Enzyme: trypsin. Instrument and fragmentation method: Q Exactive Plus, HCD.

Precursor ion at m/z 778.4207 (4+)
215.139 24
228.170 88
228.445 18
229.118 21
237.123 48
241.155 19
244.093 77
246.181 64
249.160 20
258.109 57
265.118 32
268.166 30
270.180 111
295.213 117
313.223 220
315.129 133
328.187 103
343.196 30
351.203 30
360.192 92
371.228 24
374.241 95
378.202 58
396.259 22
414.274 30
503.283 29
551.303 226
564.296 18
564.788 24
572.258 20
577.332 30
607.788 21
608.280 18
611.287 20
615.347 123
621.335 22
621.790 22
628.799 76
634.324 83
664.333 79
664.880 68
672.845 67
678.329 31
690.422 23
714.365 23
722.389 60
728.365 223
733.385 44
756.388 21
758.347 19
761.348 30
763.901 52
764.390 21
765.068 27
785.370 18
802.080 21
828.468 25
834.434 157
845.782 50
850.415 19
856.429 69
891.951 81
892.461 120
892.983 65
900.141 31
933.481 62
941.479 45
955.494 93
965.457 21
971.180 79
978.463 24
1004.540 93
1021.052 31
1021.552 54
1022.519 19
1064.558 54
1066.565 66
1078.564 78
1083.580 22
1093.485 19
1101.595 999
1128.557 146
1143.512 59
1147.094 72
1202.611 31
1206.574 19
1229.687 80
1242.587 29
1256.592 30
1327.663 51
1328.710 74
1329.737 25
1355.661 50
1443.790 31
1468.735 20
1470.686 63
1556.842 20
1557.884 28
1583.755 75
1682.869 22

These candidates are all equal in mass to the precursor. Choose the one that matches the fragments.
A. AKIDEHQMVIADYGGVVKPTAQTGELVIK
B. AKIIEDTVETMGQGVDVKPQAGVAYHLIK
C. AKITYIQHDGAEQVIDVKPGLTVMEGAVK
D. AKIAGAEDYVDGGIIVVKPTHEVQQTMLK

Best fit: C
Matched fragment ions of the b and y series: 3 for A, 3 for B, 32 for C and 4 for D.

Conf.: 99%
Labelled peaks:
y2: 246.18
y4: 374.24
y5: 503.28
y6: 634.32
y7: 733.39
y8: 834.43
y10: 1004.54
y11: 1101.60
y11 2+: 551.30
y12: 1229.69
y12 2+: 615.35
y13 2+: 664.88
y14: 1443.79
y14 2+: 722.39
y15: 1556.84
y16 2+: 828.47
y20 2+: 1021.05
y21 2+: 1078.56
y22 2+: 1147.09
y22 3+: 765.07
y26 3+: 933.48
y27 3+: 971.18
b3: 313.22
b4: 414.27
b5: 577.33
b6: 690.42
b10 2+: 564.30
b12: 1327.66
b12 2+: 664.33
b13 2+: 728.37
b16 2+: 891.95
b17 2+: 941.48
y2-H2O: 228.17
y11-H2O: 1083.58
y23-NH3 2+: 1202.61
b3-H2O: 295.21
b4-H2O: 396.26
IT internal: 215.14
ID internal: 229.12
TY-CO internal: 237.12
DGA internal: 244.09
EQ internal: 258.11
TY internal: 265.12
PGL internal: 268.17
VID internal: 328.19
DVK internal: 343.20
ITY-H2O internal: 360.19
GLTV internal: 371.23
ITY internal: 378.20
y20 2+ isotope: 1021.55